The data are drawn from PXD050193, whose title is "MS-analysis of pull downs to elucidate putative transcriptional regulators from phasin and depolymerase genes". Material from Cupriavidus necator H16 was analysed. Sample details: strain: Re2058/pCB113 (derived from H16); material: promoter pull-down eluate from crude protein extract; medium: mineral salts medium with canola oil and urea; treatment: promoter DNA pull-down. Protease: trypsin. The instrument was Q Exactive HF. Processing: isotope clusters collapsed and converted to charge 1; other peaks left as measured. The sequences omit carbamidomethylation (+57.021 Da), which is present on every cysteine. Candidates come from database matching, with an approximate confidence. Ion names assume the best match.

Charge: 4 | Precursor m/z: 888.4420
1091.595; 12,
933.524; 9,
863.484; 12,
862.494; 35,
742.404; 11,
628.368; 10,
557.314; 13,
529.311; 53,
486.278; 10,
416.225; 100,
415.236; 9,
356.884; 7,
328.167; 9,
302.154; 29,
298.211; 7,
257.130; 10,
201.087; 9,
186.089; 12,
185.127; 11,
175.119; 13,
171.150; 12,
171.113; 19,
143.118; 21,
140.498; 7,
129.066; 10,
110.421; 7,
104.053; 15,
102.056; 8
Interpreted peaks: 175.119 = y1 +R | 416.225 = y4 +PGS | 529.311 = y5 +L | 628.368 = y6 +V | 862.494 = y8 +PH | 933.524 = y9 +A | 1091.595 = y11 +SA | 171.113 = b2 +AV | 302.154 = b3 +M | 415.236 = b4 +L | 486.278 = b5 +A | 557.314 = b6 +A | 742.404 = b8 +NA | 143.118 = a2 | 129.066 = internal AG | 185.127 = internal LA | 186.089 = internal AN | 201.087 = internal AE | 102.056 = Imm-E | 104.053 = Imm-M
Match: AVMLAANAIM(+15.99)AGDAEIVVAGGQENM(+15.99)SAAPHVLPGSR
How sure: 90%
Modified residues: oxidation on M10 and oxidation on M25
Formula: C149H248N44O50S3
Theoretical neutral mass: 3549.7378 Da
Mass error: +0.3 ppm
Intensity explained: 85%
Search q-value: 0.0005
Protein's organism: Cupriavidus necator